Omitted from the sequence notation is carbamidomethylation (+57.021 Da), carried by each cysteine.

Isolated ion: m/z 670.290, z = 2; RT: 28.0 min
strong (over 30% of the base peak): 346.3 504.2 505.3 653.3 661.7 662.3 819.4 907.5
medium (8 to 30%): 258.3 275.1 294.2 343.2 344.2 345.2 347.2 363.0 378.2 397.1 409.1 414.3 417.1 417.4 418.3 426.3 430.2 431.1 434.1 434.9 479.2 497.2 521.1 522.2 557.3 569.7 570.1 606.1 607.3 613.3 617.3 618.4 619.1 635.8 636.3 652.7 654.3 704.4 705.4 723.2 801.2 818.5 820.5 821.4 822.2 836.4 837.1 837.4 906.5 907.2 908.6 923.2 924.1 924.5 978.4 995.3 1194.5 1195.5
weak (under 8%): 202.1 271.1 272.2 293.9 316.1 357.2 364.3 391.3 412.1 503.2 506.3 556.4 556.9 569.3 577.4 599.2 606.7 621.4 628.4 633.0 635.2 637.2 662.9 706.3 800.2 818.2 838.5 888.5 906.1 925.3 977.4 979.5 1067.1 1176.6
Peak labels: 275.1 y2, 346.3 y3, 417.4 y4, 504.2 y5, 617.3 y6, 704.4 y7, 819.4 y8, 906.5 y9, 569.3 y11++, 363.0 b3, 434.1 b4, 521.1 b5, 636.3 b6, 723.2 b7, 836.4 b8, 888.5 y9-H2O, 345.2 b3-H2O, 503.2 b5-H2O, 1176.6 b12-NH3, 661.7 p-H2O++, 820.5 y8 M+1
Shortlist:
1. DSCASDSISAAQK, firm, 99%
PTMs: only the fixed ones; Formula: C51H86N16O24S; Calculated monoisotopic mass: 1338.5722 Da; Share of listed intensity explained: 29%; Bond coverage: 10 of 12; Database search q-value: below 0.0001; From protein: NADP-dependent oxidoreductase domain-containing protein (AB1Y20_020596, A0AB34JY22)

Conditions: The origin of the sample is Prymnesium parvum. The sample: strain: 12B1; material: lyophilized cell pellet; extract: tryptic peptides (urea/SDS lysate). The protein sample was treated with trypsin for digestion. The mass spectrometer used was Orbitrap Fusion, with CID as the fragmentation method. Fragment tolerance: 0.5 m/z.